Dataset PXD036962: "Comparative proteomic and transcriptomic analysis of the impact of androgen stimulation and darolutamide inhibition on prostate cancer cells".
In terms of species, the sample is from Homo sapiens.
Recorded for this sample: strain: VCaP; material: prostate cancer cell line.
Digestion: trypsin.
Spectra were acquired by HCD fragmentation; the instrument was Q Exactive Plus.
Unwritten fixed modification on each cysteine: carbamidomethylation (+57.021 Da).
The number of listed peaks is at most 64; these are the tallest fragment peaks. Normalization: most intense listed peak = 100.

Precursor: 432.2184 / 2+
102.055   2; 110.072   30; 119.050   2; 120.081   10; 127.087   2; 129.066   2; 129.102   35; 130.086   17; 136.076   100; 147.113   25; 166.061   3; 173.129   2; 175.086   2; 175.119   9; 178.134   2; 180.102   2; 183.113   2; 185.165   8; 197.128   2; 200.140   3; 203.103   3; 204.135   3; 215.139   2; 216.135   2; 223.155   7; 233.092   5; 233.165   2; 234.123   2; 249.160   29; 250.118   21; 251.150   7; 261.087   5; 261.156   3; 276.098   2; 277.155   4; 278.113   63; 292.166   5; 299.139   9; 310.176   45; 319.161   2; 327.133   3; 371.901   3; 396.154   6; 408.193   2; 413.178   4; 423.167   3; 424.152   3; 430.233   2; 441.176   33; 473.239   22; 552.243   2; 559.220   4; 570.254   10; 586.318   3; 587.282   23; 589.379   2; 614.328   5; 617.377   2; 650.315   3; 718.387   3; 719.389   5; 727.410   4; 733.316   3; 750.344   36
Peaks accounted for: 147.113 y1 +K | 587.282 y5 | 750.344 y6 +Y | 277.155 b2 +LY | 408.193 b3 +M | 129.102 y1-H2O | 130.086 y1-NH3 | 570.254 y5-NH3 | 733.316 y6-NH3 | 249.160 a2 | 441.176 int MPDP | 136.076 imm. Y
First choice: LYMPDPK (0.85)
Formula: C40H62N8O11S
Theoretical neutral mass: 862.4259 Da
Mass error: -4.2 ppm
Intensity explained: 48%
Cleavages seen: 4 of 6
Protein's organism: Homo sapiens
Neutral mass: 862.422 Da